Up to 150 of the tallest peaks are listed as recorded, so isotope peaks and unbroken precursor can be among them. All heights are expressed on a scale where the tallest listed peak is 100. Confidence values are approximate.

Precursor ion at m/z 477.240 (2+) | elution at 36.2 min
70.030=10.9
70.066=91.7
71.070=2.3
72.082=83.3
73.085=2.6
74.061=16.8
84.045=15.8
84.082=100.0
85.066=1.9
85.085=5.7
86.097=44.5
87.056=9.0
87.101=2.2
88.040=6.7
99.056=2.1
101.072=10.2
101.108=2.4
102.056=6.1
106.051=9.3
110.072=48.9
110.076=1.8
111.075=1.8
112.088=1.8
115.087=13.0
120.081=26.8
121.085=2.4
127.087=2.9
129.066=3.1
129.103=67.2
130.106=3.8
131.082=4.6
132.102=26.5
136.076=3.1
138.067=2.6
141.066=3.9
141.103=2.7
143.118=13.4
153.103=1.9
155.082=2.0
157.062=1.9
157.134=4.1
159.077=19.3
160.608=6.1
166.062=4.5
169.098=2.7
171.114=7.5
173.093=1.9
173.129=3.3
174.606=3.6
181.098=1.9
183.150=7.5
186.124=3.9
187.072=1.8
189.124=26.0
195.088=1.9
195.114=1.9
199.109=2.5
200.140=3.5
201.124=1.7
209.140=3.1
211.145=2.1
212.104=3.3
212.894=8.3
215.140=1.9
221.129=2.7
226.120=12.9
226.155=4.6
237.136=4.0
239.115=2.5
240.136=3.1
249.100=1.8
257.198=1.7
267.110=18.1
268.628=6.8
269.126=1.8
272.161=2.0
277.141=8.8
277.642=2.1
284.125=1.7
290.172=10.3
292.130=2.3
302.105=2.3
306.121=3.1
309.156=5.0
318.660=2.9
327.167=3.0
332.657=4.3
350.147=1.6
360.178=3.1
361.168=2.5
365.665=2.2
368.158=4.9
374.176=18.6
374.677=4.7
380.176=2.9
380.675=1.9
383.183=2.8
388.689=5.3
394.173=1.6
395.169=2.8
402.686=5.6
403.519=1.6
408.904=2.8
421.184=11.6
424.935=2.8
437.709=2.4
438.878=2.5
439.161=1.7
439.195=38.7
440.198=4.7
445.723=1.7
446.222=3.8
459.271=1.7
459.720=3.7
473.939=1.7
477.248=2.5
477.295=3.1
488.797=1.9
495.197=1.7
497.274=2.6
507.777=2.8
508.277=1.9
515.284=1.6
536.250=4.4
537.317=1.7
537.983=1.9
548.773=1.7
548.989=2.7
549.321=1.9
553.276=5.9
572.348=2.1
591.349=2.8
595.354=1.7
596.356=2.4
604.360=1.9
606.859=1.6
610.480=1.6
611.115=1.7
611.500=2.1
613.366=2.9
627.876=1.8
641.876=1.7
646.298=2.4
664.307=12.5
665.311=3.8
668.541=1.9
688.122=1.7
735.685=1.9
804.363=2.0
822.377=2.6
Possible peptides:
1. HETAPQTGL (confidence 99%)
Monoisotopic mass: 952.4614 Da | Share of listed intensity explained: 43% | Bonds covered: 7 of 8 | Organism: Homo sapiens | Precursor neutral mass: 952.465 Da | Stretches of unproven order: H1-E2
Interpreted peaks:
mz,ion
70.066,immonium P
110.072,immonium H
86.097,immonium L/I
439.195,b4
132.102,y1
189.124,y2
374.176,b7-H2O++
267.110,b2
74.061,immonium T
84.045,immonium E-H2O
664.307,b6
421.184,b4-H2O
290.172,y3
101.072,immonium Q
171.114,y2-H2O
268.628,b5++
102.056,immonium E
402.686,b8-H2O++
309.156,internal-PQT-H2O
368.158,b3
374.677,b7-H2O++ 13C
440.198,b4 13C
536.250,b5
332.657,b6++
665.311,b6 13C
327.167,internal-PQT
383.183,b7++
497.274,y5-H2O
822.377,b8
239.115,a2
646.298,b6-H2O
71.070,immonium P 13C
87.101,immonium L/I 13C
804.363,b8-H2O
272.161,y3-H2O
269.126,b5++ 13C
111.075,immonium H 13C
249.100,b2-H2O
515.284,y5
350.147,b3-H2O

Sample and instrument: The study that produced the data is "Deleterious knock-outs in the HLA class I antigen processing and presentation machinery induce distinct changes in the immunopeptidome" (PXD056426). Species sampled: Homo sapiens. The sample: strain: HAP1; material: cultured cells; extract: HLA class I immunopeptides (W6/32 immunoprecipitation). Digestion: none; peptides measured without protease treatment. Acquisition: HCD on Q Exactive HF.